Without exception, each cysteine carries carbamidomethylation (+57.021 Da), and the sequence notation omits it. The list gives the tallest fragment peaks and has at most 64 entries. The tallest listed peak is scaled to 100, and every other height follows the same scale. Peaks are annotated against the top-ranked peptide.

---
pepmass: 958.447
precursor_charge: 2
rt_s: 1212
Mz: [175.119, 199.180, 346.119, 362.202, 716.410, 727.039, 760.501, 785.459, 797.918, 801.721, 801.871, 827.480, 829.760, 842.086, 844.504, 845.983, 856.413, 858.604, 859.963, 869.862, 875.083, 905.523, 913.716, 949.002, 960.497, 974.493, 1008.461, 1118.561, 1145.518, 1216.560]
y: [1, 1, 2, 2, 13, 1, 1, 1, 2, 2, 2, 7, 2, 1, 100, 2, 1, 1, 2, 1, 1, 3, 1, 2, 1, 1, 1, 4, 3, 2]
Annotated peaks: 1145.52 (y12+), 1216.56 (y13+), 362.20 (y4+), 1008.46 (y11+), 199.18 (a2+)
ID: LICNAQAHASSQSADGSAK
Reliability: low, 60%
Measured neutral mass: 1914.879 Da

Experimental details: Organism: Schistosoma mansoni. Conditions of this sample: material: male posterior third (back end); time: adult, 45 days after mouse infection; sex: male. Protease for the digest: trypsin.